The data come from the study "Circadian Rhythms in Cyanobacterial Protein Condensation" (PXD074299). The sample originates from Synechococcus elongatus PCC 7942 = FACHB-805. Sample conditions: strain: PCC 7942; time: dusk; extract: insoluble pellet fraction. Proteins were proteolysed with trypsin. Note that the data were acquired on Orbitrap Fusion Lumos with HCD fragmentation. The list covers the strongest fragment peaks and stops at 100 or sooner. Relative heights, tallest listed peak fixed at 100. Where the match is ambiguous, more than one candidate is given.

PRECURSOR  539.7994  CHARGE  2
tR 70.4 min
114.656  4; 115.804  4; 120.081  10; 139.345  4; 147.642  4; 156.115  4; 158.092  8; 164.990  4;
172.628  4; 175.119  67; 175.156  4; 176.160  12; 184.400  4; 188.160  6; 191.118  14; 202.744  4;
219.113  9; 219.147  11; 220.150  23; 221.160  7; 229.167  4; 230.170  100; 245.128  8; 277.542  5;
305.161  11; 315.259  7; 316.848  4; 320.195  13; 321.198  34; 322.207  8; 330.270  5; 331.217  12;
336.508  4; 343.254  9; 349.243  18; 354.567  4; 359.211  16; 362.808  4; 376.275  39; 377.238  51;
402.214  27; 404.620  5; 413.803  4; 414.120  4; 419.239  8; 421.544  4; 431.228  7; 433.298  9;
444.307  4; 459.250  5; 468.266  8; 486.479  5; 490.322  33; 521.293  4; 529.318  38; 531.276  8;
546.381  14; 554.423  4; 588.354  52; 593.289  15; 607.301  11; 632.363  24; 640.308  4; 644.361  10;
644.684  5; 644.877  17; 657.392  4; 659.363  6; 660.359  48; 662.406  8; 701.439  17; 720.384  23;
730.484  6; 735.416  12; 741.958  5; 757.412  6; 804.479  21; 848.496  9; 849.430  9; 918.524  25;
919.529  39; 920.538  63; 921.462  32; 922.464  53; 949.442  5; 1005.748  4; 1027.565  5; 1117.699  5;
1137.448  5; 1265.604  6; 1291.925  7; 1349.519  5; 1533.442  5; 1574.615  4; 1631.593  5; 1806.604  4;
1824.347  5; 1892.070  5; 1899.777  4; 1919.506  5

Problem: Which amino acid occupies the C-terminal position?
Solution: Residue: arginine (R).

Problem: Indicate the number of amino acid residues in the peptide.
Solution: It has 7 residues.

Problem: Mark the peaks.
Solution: {"immonium F": 120.081, "y1-NH3": 158.092, "y1": 175.119, "whole tag": 230.170, "y2-NH3": 305.161, "a1": 331.217, "b1": 359.211, "y3-NH3": 402.214, "y3": 419.239, "b3": 529.318, "y5": 607.301, "a4": 632.363, "b4": 660.359, "y6": 720.384, "b5": 757.412}

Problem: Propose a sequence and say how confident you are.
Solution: (+229.16)-ELGMPFR (firm, 99%)

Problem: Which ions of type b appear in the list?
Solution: b1, b3, b4 and b5.

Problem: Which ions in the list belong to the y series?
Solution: y1, y3, y5 and y6.

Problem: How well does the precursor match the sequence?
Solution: The m/z should be 539.7995 in theory, so the error is -0.1 ppm.